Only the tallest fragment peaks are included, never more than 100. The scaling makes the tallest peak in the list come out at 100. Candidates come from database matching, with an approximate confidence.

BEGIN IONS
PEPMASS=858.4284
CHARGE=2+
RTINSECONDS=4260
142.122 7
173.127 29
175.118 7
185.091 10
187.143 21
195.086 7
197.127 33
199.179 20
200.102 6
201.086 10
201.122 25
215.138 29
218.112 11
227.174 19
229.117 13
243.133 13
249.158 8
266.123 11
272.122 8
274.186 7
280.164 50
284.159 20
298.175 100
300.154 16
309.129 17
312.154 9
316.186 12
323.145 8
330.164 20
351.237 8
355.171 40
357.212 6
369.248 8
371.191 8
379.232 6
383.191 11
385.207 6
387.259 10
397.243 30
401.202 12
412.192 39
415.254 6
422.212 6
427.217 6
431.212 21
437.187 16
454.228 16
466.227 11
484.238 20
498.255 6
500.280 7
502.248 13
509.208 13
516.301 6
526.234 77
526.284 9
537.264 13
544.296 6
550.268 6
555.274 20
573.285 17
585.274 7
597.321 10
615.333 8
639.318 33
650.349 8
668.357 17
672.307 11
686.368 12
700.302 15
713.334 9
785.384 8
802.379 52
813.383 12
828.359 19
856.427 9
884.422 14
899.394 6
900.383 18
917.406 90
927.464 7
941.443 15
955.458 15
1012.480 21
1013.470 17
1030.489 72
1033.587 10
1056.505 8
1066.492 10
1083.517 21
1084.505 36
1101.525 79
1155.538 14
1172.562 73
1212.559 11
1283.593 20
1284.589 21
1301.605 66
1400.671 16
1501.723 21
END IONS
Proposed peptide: ITTVQ[Deamidated]AAIDYINGHQA, secure
PTMs: deamidation on Q5
Molecular formula: C75H118N20O26
Monoisotopic mass: 1714.8526 Da
Precursor error: -6.0 ppm
Matched intensity: 73%
Backbone bonds with an ion: 13 of 15
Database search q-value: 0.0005
Neutral mass: 1714.842 Da
Order not fixed by the main ion series: I1-T2, Q15-A16
Annotation: 218.112 [y_2+], 355.171 [y_3+], 412.192 [y_4+], 526.234 [y_5+], 639.318 [y_6+], 802.379 [y_7+], 917.406 [y_8+], 1030.489 [y_9+], 1101.525 [y_10+], 1172.562 [y_11+], 1301.605 [y_12+], 1400.671 [y_13+], 1501.723 [y_14+], 215.138 [b_2+], 316.186 [b_3+], 415.254 [b_4+], 544.296 [b_5+], 615.333 [b_6+], 686.368 [b_7+], 200.102 [y_2-H2O+], 201.086 [y_2-NH3+], 509.208 [y_5-NH3+], 899.394 [y_8-H2O+], 900.383 [y_8-NH3+], 1012.480 [y_9-H2O+], 1013.470 [y_9-NH3+], 1083.517 [y_10-H2O+], 1084.505 [y_10-NH3+], 1155.538 [y_11-NH3+], 1283.593 [y_12-H2O+], 1284.589 [y_12-NH3+], 197.127 [b_2-H2O+], 298.175 [b_3-H2O+], 397.243 [b_4-H2O+], 526.284 [b_5-H2O+], 597.321 [b_6-H2O+], 668.357 [b_7-H2O+], 187.143 [a_2+], 387.259 [a_4+], 516.301 [a_5+], 173.127 [internal-TV-CO], 195.086 [internal-GH], 201.122 [internal-TV], 229.117 [internal-VQ[Deamidated]], 266.123 [internal-HQ], 272.122 [internal-Q[Deamidated]AA], 300.154 [internal-VQ[Deamidated]A], 309.129 [internal-NGH], 312.154 [internal-TVQ[Deamidated]-H2O], 323.145 [internal-GHQ], 330.164 [internal-TVQ[Deamidated]], 371.191 [internal-VQ[Deamidated]AA], 385.207 [internal-Q[Deamidated]AAI], 401.202 [internal-TVQ[Deamidated]A], 422.212 [internal-INGH], 431.212 [internal-TTVQ[Deamidated]], 437.187 [internal-NGHQ]

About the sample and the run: Peptides were generated by digestion with trypsin. Precursors were fragmented using HCD; instrument: Orbitrap Fusion Lumos.